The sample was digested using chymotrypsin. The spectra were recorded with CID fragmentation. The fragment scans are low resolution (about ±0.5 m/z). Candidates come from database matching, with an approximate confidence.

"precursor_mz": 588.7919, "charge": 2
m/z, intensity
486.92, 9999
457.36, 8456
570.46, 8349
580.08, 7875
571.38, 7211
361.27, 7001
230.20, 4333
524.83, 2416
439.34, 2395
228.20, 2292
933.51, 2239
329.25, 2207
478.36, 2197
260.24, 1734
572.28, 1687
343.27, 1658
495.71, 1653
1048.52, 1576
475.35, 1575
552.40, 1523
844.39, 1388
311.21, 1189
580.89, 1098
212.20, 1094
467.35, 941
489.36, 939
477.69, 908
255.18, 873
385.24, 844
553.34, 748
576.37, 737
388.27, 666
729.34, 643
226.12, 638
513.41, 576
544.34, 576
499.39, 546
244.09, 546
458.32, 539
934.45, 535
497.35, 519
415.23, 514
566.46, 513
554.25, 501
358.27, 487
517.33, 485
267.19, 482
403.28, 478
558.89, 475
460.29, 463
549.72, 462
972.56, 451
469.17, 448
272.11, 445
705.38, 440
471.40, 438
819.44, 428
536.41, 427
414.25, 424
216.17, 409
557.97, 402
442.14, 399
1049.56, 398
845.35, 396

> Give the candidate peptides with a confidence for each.
KDNNERSKW
Confidence in the match: firm

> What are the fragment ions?
576.37 = y4, 705.38 = y5, 819.44 = y6, 933.51 = y7, 467.35 = y7²⁺, 1048.52 = y8, 524.83 = y8²⁺, 244.09 = b2, 358.27 = b3, 844.39 = b7, 972.56 = b8, 486.92 = b8²⁺, 403.28 = y3-NH3, 226.12 = b2-H2O, 216.17 = a2, 729.34 = a6, 580.08 = precursor-H2O²⁺, 845.35 = b7 13C, 934.45 = y7 13C, 1049.56 = y8 13C